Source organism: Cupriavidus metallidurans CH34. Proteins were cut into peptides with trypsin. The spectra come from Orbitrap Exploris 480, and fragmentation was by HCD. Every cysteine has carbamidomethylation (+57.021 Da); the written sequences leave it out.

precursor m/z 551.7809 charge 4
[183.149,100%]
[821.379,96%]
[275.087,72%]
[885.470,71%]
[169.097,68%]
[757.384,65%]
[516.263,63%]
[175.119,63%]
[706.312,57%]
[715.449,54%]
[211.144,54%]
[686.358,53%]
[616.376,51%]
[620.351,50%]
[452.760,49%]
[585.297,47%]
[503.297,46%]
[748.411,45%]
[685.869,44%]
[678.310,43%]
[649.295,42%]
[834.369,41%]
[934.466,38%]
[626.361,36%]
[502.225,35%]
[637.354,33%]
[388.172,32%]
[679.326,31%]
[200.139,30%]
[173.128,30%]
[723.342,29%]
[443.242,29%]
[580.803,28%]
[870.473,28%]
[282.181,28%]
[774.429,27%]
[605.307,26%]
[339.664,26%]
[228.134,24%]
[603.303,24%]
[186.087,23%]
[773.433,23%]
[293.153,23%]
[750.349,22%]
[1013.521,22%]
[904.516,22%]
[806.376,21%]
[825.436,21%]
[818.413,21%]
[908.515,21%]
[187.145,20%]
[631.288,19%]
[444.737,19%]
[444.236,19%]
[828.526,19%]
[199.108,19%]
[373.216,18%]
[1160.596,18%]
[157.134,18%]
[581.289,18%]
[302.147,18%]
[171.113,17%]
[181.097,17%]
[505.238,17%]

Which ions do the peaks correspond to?
y1 at 175.12, y7 2+ at 443.24, b4 at 502.23, y9 2+ at 580.80, y5 at 620.35, b5-H2O at 631.29, b5 at 649.30, y11 2+ at 685.87, b6 at 706.31, y6 at 748.41, a7 at 806.38, b7 at 834.37, y7 at 885.47, y8 at 1013.52, y9 at 1160.60

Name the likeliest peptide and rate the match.
- ERESFGQPLFQHQAVQFR (firm)

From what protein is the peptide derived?
3-sulfinopropanoyl-CoA desulfinase (Rmet_0108, Q1LS82), residues 265 to 282.

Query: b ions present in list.
b4, b5, b6 and b7.